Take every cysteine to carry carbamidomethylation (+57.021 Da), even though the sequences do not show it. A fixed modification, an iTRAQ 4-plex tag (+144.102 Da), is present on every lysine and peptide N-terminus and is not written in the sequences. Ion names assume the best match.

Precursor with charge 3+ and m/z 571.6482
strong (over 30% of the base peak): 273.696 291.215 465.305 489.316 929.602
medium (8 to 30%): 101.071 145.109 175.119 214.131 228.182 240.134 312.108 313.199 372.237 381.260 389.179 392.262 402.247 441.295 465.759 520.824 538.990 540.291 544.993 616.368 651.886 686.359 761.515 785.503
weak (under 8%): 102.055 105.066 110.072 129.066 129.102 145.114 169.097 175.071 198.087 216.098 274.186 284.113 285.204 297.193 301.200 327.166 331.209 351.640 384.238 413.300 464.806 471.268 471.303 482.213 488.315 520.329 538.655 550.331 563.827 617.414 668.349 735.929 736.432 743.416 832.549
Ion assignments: y1 (291.22), y2 (392.26), y3 (489.32), y4 (761.52), y4^2 (381.26), y5 (832.55), y6 (929.60), y6^2 (465.31), y9^2 (616.37), y10^2 (651.89), b1 (312.11), b3 (482.21), y1-NH3 (274.19), y3-H2O (471.30), y7-H2O^2 (520.33), y7-NH3^2 (520.82), b2-H3PO4 (313.20), b3-H3PO4 (384.24), b4-H3PO4 (471.27), b6-H3PO4 (686.36), b9-H3PO4^2 (563.83), a1 (284.11), precursor-H3PO4^3 (538.99), int. PA (169.10), int. SS (175.07), int. SQ-H2O (198.09), int. SQ (216.10), int. PAK (441.30), imm Q (101.07), tag ion (145.11)
Likeliest peptide: S[Phospho]VASSQPAKPTK, confident
Modifications: phosphorylation on S1
Elemental formula: C63[13C]9H126N18[15N]3O24P
Bonds covered: 9 of 11
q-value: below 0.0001
Protein: Tight junction protein 1 (Tjp1, P39447)
Location: 175-186
Species: Mus musculus

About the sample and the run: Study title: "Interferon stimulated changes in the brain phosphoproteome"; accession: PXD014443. The sample originates from Mus musculus. Sample conditions: material: primary astrocytes; extract: singly phosphorylated peptides; fraction: 2. Digestion protease: trypsin. The instrument in this experiment was Q Exactive.